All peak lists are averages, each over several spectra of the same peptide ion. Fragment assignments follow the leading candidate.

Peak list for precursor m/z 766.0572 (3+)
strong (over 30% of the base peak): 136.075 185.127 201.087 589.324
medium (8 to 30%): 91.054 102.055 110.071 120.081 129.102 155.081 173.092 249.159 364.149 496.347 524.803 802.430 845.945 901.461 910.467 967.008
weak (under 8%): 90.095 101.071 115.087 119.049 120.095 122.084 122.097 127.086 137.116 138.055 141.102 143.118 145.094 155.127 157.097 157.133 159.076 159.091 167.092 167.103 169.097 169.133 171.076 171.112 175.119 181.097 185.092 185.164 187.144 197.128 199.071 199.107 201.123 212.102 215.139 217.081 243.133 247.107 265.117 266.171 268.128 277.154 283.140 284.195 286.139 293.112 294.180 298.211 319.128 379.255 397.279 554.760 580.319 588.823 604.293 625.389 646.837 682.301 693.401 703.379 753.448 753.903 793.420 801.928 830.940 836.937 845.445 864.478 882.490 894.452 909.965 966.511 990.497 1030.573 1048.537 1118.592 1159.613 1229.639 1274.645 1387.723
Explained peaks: 185.127: y1 +R[Label:13C(6)15N(4)] | 284.195: y2 +V | 397.279: y3 +L | 496.347: y4 +V | 625.389: y5 +E | 753.448: y6 +Q | 882.490: y7 +E | 524.803: y8++ +R[Label:13C(6)15N(4)] | 589.324: y9++ +E | 646.837: y10++ +D | 703.379: y11++ +I | 753.903: y12++ +T | 802.430: y13++ +P | 845.945: y14++ +S | 910.467: y15++ +E | 967.008: y16++ +L | 1048.537: y17++ +Y | 201.087: b2 +AE | 364.149: b3 +Y | 864.478: y7-H2O | 580.319: y9-H2O++ | 793.420: y13-H2O++ | 836.937: y14-H2O++ | 901.461: y15-H2O++ | 173.092: a2 | 157.097: int(SP-CO) | 171.112: int(PT-CO) | 181.097: int(PT-H2O) | 185.092: int(SP) | 187.144: int(TI-CO) | 197.128: int(TI-H2O) | 199.071: int(ES-H2O) | 199.107: int(PT) | 215.139: int(TI) | 217.081: int(ES) | 243.133: int(LE) | 249.159: int(YL-CO) | 265.117: int(EY-CO) | 268.128: int(SPT-H2O) | 277.154: int(YL) | 286.139: int(SPT) | 293.112: int(EY) | 101.071: Q immonium | 102.055: E immonium | 136.075: Y immonium
Peptide: AEYLESPTIDER[Label:13C(6)15N(4)]EQEVLVR[Label:13C(6)15N(4)], 0.99
Modified residues: a heavy SILAC label on R12 and a heavy SILAC label on R19; Chemical formula: C86[13C]12H158N18[15N]8O36; Calculated mass: 2295.1497 Da; Protein match: Lon protease (lon, P0A9M0); Order not shown by the fragments: A1-E2

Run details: This sample is of Escherichia coli origin. MS2 fragmentation method: HCD.